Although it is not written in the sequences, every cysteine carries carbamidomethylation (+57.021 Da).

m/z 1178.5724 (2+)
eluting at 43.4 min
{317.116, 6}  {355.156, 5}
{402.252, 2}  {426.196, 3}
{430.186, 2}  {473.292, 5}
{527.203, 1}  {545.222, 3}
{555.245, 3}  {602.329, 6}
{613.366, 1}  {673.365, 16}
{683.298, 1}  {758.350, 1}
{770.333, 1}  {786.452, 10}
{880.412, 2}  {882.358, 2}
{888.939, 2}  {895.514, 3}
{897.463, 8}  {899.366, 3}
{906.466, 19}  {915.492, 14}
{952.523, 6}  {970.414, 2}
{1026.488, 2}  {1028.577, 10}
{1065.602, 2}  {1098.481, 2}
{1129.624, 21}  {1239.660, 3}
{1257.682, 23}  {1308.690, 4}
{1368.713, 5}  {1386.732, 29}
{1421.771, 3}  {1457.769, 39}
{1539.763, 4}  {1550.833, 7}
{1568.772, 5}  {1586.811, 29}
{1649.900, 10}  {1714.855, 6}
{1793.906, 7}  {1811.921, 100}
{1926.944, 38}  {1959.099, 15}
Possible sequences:
* NSDIDPQEAQ(deam)QTLEIAEANLR - 95%
Formula: C97H158N28O40
Error: +4.8 ppm
Cleavages seen: 14 of 20
Observed mass: 2355.130 Da
Residues the ladder does not order: N1-I4, E17-A18, N19-R21
Peak annotations: 402.252: y3, 545.222: b5, 555.245: internal PQEAQ(deam), 602.329: y5, 673.365: y6, 683.298: internal PQEAQ(deam)Q, 770.333: b7, 786.452: y7, 882.358: b8-NH3, 899.366: b8, 906.466: y16++, 915.492: y8, 970.414: b9, 1028.577: y9, 1129.624: y10, 1239.660: y11-H2O, 1257.682: y11, 1368.713: y12-H2O, 1386.732: y12, 1457.769: y13, 1586.811: y14, 1714.855: y15, 1793.906: y16-H2O, 1811.921: y16, 1926.944: y17

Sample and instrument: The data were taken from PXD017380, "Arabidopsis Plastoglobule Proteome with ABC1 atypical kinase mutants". The sample derives from Arabidopsis thaliana. Experimental condition: strain: Col-0; time: 2.5 weeks growth; medium: soil, 16 hour photoperiod. The protease used was trypsin. Instrument = Q Exactive.